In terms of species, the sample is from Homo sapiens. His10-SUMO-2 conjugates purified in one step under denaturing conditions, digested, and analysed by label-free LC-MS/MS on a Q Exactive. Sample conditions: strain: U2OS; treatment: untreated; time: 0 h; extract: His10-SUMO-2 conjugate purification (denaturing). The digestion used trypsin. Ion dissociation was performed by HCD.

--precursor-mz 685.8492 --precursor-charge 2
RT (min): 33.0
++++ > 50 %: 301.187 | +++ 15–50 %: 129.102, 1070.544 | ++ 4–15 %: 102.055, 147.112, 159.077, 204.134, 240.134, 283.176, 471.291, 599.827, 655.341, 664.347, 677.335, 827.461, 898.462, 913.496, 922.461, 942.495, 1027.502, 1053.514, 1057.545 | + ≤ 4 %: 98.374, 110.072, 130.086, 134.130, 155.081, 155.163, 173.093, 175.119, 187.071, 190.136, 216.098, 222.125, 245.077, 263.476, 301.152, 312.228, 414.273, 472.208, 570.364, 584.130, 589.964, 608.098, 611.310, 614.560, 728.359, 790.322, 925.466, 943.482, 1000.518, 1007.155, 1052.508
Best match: (carb)-EKQDEQVGLPGK
Confidence in the match: high
Molecular formula: C57H95N17O22; Monoisotopic mass: 1369.6838 Da; Mass error: +0.1 ppm; Intensity explained: 66%; Cleavages seen: 10 of 11; Protein's organism: Homo sapiens; Neutral mass: 1369.684 Da
Peaks accounted for: {"y3": 301.187, "y1-H2O": 129.102, "y10": 1070.544, "y5": 471.291, "y11++": 599.827, "y2": 204.134, "y1": 147.112, "y9": 942.495, "y10-NH3": 1053.514, "precursor-NH3++": 677.335, "y3-H2O": 283.176, "imm. E": 102.055, "y8": 827.461, "y6": 570.364, "b2": 301.152, "y4": 414.273, "b9-H2O": 1052.508, "y9-NH3": 925.466, "y1-NH3": 130.086, "int. DE": 245.077, "int. PG": 155.081}